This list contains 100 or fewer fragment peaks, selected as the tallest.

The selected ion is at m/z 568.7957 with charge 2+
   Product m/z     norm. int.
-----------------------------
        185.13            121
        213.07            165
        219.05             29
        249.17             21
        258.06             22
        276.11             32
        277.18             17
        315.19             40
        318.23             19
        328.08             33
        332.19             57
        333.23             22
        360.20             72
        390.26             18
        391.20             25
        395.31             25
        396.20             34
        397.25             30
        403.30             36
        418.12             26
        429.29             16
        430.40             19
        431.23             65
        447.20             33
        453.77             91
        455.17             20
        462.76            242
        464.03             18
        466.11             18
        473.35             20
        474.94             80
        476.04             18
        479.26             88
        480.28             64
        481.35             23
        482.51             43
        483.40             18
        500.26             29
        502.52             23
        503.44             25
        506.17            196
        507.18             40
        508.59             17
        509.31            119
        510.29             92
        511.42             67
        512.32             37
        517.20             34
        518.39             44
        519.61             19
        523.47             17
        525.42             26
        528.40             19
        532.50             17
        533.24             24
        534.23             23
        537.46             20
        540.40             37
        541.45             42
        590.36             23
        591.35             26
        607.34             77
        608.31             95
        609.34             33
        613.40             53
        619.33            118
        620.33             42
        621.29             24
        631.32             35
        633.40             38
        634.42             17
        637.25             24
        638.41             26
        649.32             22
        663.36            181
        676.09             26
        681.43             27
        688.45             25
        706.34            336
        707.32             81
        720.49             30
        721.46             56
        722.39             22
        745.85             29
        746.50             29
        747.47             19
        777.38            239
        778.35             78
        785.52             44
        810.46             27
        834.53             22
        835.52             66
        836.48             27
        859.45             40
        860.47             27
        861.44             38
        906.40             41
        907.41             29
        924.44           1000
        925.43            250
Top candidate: LVFASIN[Deamidated]DEK (confidence 99%)
Chemical formula: C51H81N11O18
Precursor error: +0.7 ppm
Bonds covered: 7 of 9
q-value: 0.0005
Protein match: Lppt protein (mhp384, Q600S0)
Residues: 253-262
Neutral mass: 1135.577 Da
Order taken from the database: L1-V2, E9-K10
Fragment ions:
185.13: a2
213.07: b2
276.11: y2
332.19: a3
360.20: b3
391.20: y3
403.30: a4
431.23: b4
453.77: y8-H2O++
462.76: y8++
500.26: b5-H2O
506.17: y4
507.18: y4 M+1
613.40: b6-H2O
619.33: y5
620.33: y5 M+1
631.32: b6
706.34: y6
707.32: y6 M+1
777.38: y7
778.35: y7 M+1
861.44: b8
906.40: y8-H2O
924.44: y8
925.43: y8 M+1

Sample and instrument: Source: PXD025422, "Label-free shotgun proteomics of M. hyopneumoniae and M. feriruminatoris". The study's record names Mesomycoplasma hyopneumoniae 232 and Mycoplasma feriruminatoris. Recorded for this sample: strain: 232; material: cells; medium: Hayflick medium without glucose with 0.5% sodium pyruvate; time: 48 h growth. Protein digestion was performed with trypsin. Fragmentation: CID; instrument: LTQ Orbitrap Velos. The fragment scans are low resolution (about ±0.5 m/z).